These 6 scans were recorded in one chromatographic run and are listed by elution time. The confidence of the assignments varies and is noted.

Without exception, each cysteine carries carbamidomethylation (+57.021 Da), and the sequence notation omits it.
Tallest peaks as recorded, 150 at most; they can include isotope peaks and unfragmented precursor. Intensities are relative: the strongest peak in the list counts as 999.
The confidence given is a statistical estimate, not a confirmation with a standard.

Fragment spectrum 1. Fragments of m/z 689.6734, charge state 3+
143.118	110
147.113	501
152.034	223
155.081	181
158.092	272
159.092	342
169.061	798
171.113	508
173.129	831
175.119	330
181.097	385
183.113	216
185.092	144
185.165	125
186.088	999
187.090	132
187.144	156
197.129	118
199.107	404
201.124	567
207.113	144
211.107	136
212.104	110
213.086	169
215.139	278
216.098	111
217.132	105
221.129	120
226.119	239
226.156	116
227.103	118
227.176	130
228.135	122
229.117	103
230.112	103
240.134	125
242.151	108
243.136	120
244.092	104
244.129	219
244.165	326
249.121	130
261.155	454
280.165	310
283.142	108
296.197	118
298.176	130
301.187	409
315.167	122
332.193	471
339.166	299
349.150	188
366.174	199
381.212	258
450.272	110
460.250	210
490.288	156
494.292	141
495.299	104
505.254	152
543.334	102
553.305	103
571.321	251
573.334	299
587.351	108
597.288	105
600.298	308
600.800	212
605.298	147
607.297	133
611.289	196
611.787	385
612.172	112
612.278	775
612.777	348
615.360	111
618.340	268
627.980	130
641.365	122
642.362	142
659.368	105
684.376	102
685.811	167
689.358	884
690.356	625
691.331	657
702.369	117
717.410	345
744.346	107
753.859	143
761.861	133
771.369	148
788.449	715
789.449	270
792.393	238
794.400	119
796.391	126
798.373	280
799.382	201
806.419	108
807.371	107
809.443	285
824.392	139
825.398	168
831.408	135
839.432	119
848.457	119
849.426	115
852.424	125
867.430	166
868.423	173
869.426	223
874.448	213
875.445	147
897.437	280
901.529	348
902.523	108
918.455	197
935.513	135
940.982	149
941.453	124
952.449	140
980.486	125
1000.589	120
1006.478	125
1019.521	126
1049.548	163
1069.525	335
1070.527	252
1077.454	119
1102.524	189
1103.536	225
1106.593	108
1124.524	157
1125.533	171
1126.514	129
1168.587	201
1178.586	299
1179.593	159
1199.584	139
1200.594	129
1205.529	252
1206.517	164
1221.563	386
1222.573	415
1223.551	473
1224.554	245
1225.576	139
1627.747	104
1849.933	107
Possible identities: none found

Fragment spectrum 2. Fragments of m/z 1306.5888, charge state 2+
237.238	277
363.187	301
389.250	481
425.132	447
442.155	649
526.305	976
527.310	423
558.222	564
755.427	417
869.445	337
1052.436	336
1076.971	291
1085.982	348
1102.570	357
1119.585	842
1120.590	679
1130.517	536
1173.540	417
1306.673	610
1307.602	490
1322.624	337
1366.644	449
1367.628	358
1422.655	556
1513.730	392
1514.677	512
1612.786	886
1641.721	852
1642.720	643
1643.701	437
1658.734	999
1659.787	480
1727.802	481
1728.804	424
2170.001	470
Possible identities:
  NPDDPDMVDVFMDHLDIDHNKK picked at isotope +2: 0.60
Fragment ions:
389.250  y3
425.132  b4-NH3
442.155  b4
526.305  y4
527.310  y4 M+1
558.222  int(PDMVD)
869.445  y7
1102.570  y9-NH3
1119.585  y9
1120.590  y9 M+1

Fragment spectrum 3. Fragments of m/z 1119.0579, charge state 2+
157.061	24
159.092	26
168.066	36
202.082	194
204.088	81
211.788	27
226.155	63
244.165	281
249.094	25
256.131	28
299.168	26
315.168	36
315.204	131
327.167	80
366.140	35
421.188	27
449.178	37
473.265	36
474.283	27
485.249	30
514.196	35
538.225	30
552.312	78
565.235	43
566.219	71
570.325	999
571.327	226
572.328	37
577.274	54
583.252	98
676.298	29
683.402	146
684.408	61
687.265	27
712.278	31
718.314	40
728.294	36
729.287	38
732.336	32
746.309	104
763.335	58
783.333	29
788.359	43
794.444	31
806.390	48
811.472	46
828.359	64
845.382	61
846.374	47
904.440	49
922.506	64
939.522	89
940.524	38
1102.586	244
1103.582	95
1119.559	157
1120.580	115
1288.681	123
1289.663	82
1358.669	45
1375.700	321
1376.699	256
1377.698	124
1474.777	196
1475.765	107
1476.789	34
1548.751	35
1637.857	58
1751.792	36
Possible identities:
  SNIGNNYVSWYQQLPGTAPK: 0.99
Fragment ions:
159.092  imm. W
202.082  b2
226.155  y2-H2O
244.165  y2
256.131  int(PGT)
315.168  b3
315.204  y3
327.167  int(PGTA)
449.178  int(GNNY)
473.265  y5
552.312  y6-H2O
570.325  y6
571.327  y6 M+1
572.328  y6 M+2
583.252  b6-NH3
683.402  y7
684.408  y7 M+1
746.309  b7-NH3
763.335  b7
794.444  y8-NH3
811.472  y8
845.382  b8-NH3
922.506  y9-NH3
939.522  y9
940.524  y9 M+1
1102.586  y10
1103.582  y10 M+1
1288.681  y11
1358.669  y12-NH3
1375.700  y12
1376.699  y12 M+1
1377.698  y12 M+2
1474.777  y13
1637.857  y14

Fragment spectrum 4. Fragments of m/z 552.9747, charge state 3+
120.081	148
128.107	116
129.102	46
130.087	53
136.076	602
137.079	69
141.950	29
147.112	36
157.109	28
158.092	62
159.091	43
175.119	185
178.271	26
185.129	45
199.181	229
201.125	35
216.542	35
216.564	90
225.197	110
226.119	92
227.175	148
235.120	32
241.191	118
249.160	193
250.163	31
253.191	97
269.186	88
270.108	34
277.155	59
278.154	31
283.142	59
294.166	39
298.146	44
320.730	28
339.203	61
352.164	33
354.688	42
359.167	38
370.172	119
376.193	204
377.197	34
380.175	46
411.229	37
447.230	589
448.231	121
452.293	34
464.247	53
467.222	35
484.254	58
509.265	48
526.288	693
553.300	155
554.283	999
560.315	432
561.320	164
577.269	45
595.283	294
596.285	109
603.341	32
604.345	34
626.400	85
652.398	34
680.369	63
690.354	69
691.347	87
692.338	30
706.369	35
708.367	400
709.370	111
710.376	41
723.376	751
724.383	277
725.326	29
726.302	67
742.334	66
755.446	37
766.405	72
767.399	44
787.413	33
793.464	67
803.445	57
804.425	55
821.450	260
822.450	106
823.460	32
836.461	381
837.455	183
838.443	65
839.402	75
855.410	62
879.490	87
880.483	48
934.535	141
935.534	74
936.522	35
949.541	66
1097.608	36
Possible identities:
  M[+15.9949]IALFNKLLDWFK picked at isotope +2: 0.60
Fragment ions:
120.081  imm. F
129.102  y1-H2O
130.087  y1-NH3
147.112  y1
159.091  imm. W
277.155  y2-NH3
298.146  y4 2+
354.688  y5 2+
411.229  y6 2+
577.269  y4-H2O
595.283  y4
596.285  y4 M+1
690.354  y5-H2O
691.347  y5-NH3
708.367  y5
709.370  y5 M+1
710.376  y5 M+2
803.445  y6-H2O
804.425  y6-NH3
821.450  y6
822.450  y6 M+1
823.460  y6 M+2
949.541  y7

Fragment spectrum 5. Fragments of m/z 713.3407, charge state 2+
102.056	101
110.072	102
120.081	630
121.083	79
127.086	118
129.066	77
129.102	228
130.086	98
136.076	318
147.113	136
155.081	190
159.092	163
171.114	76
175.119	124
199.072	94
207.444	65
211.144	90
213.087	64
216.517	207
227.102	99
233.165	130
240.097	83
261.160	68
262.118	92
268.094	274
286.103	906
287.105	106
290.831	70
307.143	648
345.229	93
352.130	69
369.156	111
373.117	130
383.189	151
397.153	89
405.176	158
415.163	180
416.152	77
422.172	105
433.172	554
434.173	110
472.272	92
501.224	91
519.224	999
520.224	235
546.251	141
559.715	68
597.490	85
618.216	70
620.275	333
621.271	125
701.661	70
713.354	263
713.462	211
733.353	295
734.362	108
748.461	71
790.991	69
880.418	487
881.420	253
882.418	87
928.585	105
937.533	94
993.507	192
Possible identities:
  [+42.0106]-ENFLFLTPDCK: 0.85
Fragment ions:
102.056  imm. E
120.081  imm. F
121.083  imm. F M+1
129.102  y1-H2O
130.086  y1-NH3
147.113  y1
213.087  int(PD)
233.165  int(FL-CO)
261.160  int(FL)
262.118  int(NF)
268.094  b2-H2O
286.103  b2
287.105  b2 M+1
307.143  y2
373.117  int(PDC)
405.176  a3
415.163  b3-H2O
422.172  y3
433.172  b3
434.173  b3 M+1
519.224  y4
520.224  y4 M+1
546.251  b4
620.275  y5
733.353  y6
734.362  y6 M+1
880.418  y7
881.420  y7 M+1
882.418  y7 M+2
993.507  y8

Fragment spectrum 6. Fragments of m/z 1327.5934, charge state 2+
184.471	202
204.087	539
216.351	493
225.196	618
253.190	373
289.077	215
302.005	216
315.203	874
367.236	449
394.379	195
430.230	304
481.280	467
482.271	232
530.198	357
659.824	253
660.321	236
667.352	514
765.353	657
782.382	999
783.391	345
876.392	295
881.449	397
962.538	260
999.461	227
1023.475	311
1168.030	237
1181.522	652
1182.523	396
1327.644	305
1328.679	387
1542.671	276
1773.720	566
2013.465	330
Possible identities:
  [+26.0157]-LLNNWDVCADM[+15.9949]VGTFTDTEDPAK: 0.90
Fragment ions:
225.196  a2
253.190  b2
315.203  y3
367.236  b3
430.230  y4
481.280  b4
530.198  int(NNWD)
667.352  b5
765.353  b6-NH3
782.382  b6
783.391  b6 M+1
876.392  y8
881.449  b7
1023.475  y9
1181.522  y11
1182.523  y11 M+1
1542.671  y14
1773.720  y16

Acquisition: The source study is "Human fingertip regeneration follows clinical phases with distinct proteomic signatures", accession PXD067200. Sample: Homo sapiens. The sample: material: wound fluid; clinical group: fingertip amputation wound; treatment: silicone finger cap. For digestion, trypsin was used. The instrument used was Q Exactive HF.